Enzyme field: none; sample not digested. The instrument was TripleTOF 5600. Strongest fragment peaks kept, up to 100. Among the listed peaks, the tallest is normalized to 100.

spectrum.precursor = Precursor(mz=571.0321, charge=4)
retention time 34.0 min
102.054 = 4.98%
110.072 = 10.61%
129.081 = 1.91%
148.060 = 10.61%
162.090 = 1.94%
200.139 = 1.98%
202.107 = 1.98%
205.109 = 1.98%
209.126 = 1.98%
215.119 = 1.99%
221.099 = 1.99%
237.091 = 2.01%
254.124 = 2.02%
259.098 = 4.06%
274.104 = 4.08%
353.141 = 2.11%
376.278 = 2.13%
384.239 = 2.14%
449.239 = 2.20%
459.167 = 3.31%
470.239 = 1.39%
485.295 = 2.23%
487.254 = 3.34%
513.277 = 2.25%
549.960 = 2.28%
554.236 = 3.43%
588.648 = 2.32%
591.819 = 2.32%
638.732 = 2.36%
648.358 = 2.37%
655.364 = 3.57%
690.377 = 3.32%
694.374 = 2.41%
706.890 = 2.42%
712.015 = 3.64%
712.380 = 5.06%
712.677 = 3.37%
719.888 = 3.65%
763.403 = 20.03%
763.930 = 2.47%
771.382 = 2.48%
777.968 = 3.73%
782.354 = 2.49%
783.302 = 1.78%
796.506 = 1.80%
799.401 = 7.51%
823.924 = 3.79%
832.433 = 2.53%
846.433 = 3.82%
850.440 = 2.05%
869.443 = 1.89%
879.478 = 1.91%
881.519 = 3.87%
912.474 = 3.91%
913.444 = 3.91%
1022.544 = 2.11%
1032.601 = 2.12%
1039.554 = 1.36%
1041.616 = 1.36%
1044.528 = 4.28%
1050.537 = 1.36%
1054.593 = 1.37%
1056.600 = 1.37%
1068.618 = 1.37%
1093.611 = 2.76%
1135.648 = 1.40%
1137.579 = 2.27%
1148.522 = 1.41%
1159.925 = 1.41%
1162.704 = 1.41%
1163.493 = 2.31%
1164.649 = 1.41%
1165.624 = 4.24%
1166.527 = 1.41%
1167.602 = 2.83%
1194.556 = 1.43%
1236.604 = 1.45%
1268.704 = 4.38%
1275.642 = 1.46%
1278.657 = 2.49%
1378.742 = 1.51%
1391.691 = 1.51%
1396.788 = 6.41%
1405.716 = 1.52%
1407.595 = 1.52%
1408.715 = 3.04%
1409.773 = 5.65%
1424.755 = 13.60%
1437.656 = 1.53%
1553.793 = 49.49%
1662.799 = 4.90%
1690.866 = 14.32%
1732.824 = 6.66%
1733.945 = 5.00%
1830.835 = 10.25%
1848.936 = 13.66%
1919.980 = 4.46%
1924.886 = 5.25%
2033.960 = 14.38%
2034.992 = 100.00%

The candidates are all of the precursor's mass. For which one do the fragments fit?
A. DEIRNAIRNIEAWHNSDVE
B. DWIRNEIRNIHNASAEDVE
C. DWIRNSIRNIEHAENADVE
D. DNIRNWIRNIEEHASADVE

Answer: D, DNIRNWIRNIEEHASADVE.

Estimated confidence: firm, 99%
What each peak is: imm E = 102.054 | imm H = 110.072 | y1 = 148.060 | int EE = 259.098 | int SAD = 274.104 | int NIR = 384.239 | int RNIE = 513.277 | b9++ = 591.819 | b10++ = 648.358 | b18+++ = 712.015 | b6-NH3 = 782.354 | b6 = 799.401 | b7 = 912.474 | b9-NH3 = 1165.624 | b10-NH3 = 1278.657 | b11 = 1424.755 | b12 = 1553.793 | b13 = 1690.866 | b15 = 1848.936 | b16 = 1919.980 | b17 = 2034.992